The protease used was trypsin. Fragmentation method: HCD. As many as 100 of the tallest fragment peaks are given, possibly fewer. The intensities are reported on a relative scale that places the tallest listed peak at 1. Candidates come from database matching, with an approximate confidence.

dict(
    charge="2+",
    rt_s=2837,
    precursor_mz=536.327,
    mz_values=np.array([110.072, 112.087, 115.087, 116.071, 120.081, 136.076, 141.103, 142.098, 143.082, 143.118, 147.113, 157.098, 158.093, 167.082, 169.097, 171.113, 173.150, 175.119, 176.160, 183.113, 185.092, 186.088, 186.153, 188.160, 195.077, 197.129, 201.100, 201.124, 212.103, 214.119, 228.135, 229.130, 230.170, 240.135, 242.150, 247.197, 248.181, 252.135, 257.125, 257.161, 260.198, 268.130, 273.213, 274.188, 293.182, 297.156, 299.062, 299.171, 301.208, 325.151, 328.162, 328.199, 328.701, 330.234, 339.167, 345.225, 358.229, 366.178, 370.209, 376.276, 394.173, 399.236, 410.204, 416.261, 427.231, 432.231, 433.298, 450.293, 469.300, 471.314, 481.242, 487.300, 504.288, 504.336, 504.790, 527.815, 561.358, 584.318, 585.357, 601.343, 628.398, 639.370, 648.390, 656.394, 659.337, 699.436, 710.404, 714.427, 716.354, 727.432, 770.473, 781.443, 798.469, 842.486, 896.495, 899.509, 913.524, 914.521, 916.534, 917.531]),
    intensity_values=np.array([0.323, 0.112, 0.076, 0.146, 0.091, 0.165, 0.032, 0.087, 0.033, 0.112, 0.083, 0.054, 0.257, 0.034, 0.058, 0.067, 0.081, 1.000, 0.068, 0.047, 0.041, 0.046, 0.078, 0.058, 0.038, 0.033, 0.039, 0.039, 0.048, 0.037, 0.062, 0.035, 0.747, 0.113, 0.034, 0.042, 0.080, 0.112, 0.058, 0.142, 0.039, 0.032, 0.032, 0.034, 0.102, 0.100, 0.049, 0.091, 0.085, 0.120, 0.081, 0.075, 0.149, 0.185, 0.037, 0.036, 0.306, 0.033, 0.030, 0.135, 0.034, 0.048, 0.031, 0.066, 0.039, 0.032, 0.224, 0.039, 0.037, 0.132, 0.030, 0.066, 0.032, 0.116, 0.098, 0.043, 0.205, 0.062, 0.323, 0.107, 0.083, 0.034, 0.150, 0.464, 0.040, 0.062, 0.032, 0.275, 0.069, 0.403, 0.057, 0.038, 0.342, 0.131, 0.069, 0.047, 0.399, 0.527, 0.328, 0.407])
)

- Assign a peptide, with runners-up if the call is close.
  [TMT6plex]-QLNAAAVR
Est. probability: 0.99

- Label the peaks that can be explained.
  y1 175.12, y2 274.19, y3 345.23, y4 416.26, y5 487.30, y6 601.34, y7 714.43, b1 358.23, b2 471.31, b3 585.36, b4 656.39, b5 727.43, b6 798.47, y1-NH3 158.09, y2-NH3 257.16, y3-NH3 328.20, y4-NH3 399.24, y6-NH3 584.32, b4-NH3 639.37, b5-NH3 710.40, b6-NH3 781.44, a1 330.23, a4 628.40, a5 699.44, a6 770.47, precursor-NH3++ 527.82, int. AAA 214.12, int. AAV 242.15, int. NAA 257.13, int. LNA 299.17, int. NAAA 328.16, int. LNAA 370.21, R-NH3 immonium 112.09, whole tag 230.17

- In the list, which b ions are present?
  b1, b2, b3, b4, b5 and b6.

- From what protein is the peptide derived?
  Lethal(2) giant larvae protein (l(2)gl, P08111), residues 923 to 930.